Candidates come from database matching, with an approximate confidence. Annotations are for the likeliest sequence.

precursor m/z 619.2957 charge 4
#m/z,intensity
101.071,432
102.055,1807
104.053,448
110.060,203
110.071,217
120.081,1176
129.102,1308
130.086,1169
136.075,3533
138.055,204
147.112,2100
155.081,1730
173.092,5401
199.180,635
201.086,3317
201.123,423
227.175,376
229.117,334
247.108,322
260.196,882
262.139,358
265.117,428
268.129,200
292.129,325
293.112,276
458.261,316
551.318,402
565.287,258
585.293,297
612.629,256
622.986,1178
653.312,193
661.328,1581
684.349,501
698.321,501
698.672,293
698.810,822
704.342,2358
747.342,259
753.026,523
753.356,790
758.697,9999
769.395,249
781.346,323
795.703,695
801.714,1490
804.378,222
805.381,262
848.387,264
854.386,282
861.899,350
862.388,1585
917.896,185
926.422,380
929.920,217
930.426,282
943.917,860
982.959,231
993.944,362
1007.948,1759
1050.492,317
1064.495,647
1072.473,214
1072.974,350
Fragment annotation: 147.11: y1+, 260.20: y2+, 551.32: y4+, 769.40: y6+, 585.29: y15+++, 622.99: y16+++, 661.33: y17+++, 704.34: y18+++, 758.70: y19+++, 801.71: y20+++, 201.09: b2+, 653.31: b11++, 753.36: b13++, 129.10: y1-H2O+, 130.09: y1-NH3+, 173.09: a2+, 201.12: internal DI-CO, 229.12: internal DI, 265.12: internal Q[Deamidated]Y-CO, 292.13: internal YQ, 293.11: internal Q[Deamidated]Y, 101.07: immonium Q, 102.06: immonium E, 104.05: immonium M, 136.08: immonium Y
Interpretation: AQ[Deamidated]YEDIANRSRAEAESMYQIK
Conf.: 98%
Also possible: -
Theoretical neutral mass: 2473.1544 Da; Mass error: -0.3 ppm; Cleavages seen: 12 of 20; Observed mass: 2473.154 Da; Order not fixed by the main ion series: A7-R11, A12-E13, A14-E15, S16-M17, Y18-Q19

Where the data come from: Species of origin: Homo sapiens. Sample conditions: material: colorectal tissue, microdissected cells (FFPE); clinical group: normal mucosa. The digest was prepared with trypsin. Fragmented by HCD.